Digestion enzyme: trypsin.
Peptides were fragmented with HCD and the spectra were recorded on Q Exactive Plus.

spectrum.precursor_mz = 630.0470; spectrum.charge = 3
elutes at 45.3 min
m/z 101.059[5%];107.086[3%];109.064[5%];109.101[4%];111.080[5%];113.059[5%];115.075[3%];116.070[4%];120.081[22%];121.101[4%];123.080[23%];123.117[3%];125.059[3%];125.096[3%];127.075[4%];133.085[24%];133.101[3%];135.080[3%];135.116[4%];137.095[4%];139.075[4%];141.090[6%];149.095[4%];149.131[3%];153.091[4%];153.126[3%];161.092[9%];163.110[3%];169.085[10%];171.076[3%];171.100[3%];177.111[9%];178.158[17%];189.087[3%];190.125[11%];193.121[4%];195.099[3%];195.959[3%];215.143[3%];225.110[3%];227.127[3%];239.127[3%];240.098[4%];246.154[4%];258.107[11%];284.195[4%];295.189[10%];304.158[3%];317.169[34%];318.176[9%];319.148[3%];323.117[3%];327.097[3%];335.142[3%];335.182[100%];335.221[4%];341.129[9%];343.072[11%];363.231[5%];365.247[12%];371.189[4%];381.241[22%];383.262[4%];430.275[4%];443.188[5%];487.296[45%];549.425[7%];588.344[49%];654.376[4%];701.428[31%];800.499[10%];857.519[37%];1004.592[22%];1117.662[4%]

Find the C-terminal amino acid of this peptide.
R (arginine).

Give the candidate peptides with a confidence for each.
STSIIAVVIFGVLTGIAAR (very strong)

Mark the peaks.
- 246.15: y2
- 430.28: y4
- 487.30: y5
- 588.34: y6
- 701.43: y7
- 800.50: y8
- 857.52: y9
- 1004.59: y10
- 1117.66: y11
- 189.09: b2
- 171.08: b2-H2O
- 258.11: b3-H2O
- 371.19: b4-H2O
- 654.38: b7-H2O
- 161.09: a2
- 284.20: int IAV
- 383.26: int IAVV
- 120.08: Imm-F